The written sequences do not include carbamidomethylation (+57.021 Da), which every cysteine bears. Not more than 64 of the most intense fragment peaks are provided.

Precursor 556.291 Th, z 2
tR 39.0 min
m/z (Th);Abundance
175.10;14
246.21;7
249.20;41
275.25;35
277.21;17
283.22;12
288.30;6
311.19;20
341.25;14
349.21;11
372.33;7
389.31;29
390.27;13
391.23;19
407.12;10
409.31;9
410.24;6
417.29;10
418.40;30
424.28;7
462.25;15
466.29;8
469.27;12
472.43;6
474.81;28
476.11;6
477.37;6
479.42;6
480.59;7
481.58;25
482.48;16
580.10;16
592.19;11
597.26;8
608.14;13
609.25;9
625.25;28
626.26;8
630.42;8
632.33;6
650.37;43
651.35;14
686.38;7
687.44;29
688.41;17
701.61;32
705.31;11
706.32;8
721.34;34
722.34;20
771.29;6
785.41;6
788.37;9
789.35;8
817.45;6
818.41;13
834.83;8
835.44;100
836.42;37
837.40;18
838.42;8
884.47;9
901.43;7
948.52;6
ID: YLNAYPDKK (prob. 0.99)
Modifications: none; Formula: C52H78N12O15; Explained intensity: 49%; Bonds covered: 6 of 8; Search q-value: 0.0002; Protein match: Fused isobutyryl-CoA mutase (icmF, Q6MLZ8); Residues: 221-229; Taxon: Bdellovibrio bacteriovorus; Order taken from the database: Y1-L2
Fragment assignments:
a2+: 249.20
y2+: 275.25
b2+: 277.21
y3-H2O+: 372.33
y3+: 390.27
b3+: 391.23
y7++: 418.40
b4+: 462.25
y4-H2O+: 469.27
a5+: 597.26
b5+: 625.25
b5+ isotope: 626.26
y5-H2O+: 632.33
y5+: 650.37
y5+ isotope: 651.35
b6-NH3+: 705.31
y6+: 721.34
y7-H2O+: 817.45
y7-NH3+: 818.41
y7+: 835.44
y7+ isotope: 836.42

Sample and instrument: Recorded for this sample: organism: Bdellovibrio bacteriovorus; material: cells; extract: sucrose gradient top fraction (soluble cytosolic proteins); method: LTQ Orbitrap Velos, CID, 120 min stepped gradient. Digestion enzyme: trypsin. Dissociation method: CID. Low-resolution MS/MS; allow 0.5 m/z on fragment masses.